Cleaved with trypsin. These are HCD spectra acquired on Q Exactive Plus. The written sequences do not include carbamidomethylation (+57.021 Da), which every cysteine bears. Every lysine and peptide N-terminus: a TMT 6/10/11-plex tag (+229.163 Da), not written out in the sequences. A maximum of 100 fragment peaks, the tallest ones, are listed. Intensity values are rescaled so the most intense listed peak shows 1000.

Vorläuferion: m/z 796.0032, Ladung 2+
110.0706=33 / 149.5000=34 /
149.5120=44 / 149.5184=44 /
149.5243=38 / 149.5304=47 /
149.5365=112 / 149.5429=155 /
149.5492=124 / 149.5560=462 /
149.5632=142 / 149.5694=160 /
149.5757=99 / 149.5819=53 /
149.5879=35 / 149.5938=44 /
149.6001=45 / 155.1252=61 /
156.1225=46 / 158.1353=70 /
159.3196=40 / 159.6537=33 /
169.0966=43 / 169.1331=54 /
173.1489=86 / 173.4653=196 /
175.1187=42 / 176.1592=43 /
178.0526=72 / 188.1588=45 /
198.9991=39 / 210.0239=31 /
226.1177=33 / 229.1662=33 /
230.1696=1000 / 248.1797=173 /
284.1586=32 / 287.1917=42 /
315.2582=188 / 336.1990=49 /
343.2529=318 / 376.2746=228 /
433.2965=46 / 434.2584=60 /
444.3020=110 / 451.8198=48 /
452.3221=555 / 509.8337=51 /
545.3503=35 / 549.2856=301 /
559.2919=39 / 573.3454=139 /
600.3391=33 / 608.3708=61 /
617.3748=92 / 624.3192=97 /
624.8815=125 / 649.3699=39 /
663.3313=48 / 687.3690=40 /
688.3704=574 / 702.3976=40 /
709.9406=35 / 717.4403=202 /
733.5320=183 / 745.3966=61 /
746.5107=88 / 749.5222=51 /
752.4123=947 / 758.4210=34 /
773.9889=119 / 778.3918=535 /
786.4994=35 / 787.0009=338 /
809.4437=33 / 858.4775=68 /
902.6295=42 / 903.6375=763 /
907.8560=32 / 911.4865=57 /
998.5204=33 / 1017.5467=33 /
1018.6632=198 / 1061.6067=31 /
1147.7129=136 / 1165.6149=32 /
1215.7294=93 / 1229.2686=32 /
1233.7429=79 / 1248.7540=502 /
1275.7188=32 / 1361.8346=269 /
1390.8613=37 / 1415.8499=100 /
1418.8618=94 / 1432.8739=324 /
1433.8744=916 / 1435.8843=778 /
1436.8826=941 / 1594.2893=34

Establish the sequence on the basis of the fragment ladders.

A neutral mass of 1589.992 Da follows from the precursor at m/z 796.0032 with charge 2+.

y series from the C-terminal end, starting value H2O + H+ (19.018):
y1 376.2746: +357.2568 = K(+229.16)
y2 733.5320: +357.2574 = K(+229.16)
y4 903.6375: +170.1055 = perhaps A + V, or G + L/I (order unknown)
y5 1018.6632: +115.0257 = D
y6 1147.7129: +129.0497 = E
y7 1248.7540: +101.0411 = T
Step from the last y ion to MH+: 342.25 = L/I with the terminal +229.16

Starting from a proton (1.007), the b series reads from the N-terminus:
b1 343.2529: +342.2456 = L/I with the terminal +229.16
b2 444.3020: +101.0491 = T
b3 573.3454: +129.0434 = E
b4 688.3704: +115.0250 = D
b5 745.3966: +57.0262 = G
b6 858.4775: +113.0809 = L/I
b7 1215.7294: +357.2519 = K(+229.16)
Subtract the last b ion from the whole peptide (MH+, less water): 357.26 = K(+229.16)

The spectrum matches ITEDGIKK, whose calculated mass is 1589.996 Da. The ladders do not distinguish L from I.

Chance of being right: 99%
Peak identities: [(376.27, "y1"), (733.53, "y2"), (903.64, "y4"), (452.32, "y4++"), (1018.66, "y5"), (509.83, "y5++"), (1147.71, "y6"), (1248.75, "y7"), (624.88, "y7++"), (343.25, "b1"), (444.30, "b2"), (573.35, "b3"), (688.37, "b4"), (745.40, "b5"), (858.48, "b6"), (1215.73, "b7"), (608.37, "b7++"), (315.26, "a1"), (545.35, "a3"), (787.00, "p-H2O++"), (230.17, "cleaved tag")]